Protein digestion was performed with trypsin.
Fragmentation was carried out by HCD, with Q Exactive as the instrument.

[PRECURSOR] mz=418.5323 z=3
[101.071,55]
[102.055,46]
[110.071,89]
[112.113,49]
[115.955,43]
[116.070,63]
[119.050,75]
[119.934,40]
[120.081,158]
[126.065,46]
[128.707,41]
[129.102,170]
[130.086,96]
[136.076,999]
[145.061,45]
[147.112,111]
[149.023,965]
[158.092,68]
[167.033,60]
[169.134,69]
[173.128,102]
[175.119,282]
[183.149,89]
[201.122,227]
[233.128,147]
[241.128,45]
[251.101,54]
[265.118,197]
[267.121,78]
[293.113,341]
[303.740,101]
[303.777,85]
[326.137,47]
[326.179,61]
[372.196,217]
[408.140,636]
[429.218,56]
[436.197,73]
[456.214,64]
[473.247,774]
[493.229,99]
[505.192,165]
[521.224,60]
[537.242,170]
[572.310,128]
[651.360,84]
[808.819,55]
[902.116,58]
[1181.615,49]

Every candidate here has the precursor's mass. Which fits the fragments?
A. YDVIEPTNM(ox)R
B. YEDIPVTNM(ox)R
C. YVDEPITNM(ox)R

B, that is, YEDIPVTNM(ox)R. For the b and y ions, the match counts are 3 for A, 6 for B and 3 for C.

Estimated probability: 99%
Assigned peaks: 136.08: Imm-Y; 473.25: y4-CH4SO; 408.14: b3; 293.11: b2; 175.12: y1; 372.20: y3-CH4SO; 265.12: a2; 537.24: y4; 572.31: y5-CH4SO; 493.23: a4; 436.20: y3; 158.09: y1-NH3; 521.22: b4; 102.06: Imm-E